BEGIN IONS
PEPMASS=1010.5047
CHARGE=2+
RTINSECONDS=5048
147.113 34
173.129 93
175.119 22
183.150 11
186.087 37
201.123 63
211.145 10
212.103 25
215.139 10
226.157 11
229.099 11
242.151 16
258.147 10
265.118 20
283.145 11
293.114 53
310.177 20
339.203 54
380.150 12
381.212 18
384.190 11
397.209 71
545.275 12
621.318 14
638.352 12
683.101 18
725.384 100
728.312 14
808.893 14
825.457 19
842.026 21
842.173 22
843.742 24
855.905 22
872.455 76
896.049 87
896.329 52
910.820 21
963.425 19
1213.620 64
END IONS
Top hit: SLYESNLNNLFSQLSYK
Probability: 99%
Modifications: none; Explained intensity: 50%; Backbone bonds with an ion: 8 of 16; Precursor neutral mass: 2018.995 Da; Stretches of unproven order: S1-L2, Y3-L7, N8-L10, Q13-L14
Annotated peaks: 147.113 y1, 173.129 a2, 201.123 b2, 242.151 internal QL, 265.118 internal YE-CO, 293.114 internal YE, 310.177 y2, 397.209 y3, 638.352 y5, 725.384 y6, 872.455 y7, 1213.620 y10

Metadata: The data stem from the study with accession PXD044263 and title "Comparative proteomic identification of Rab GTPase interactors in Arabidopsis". organism=Arabidopsis thaliana. Sample details: strain: Col-0; material: roots; treatment: naphthyl acetic acid; dose: 5 µM; time: 3 days after treatment (17 days growth); medium: 0.3x Murashige and Skoog, 1% sucrose, liquid; extract: anti-GFP co-immunoprecipitation of crosslinked microsomes. Proteins were proteolysed with trypsin. Recorded on Q Exactive.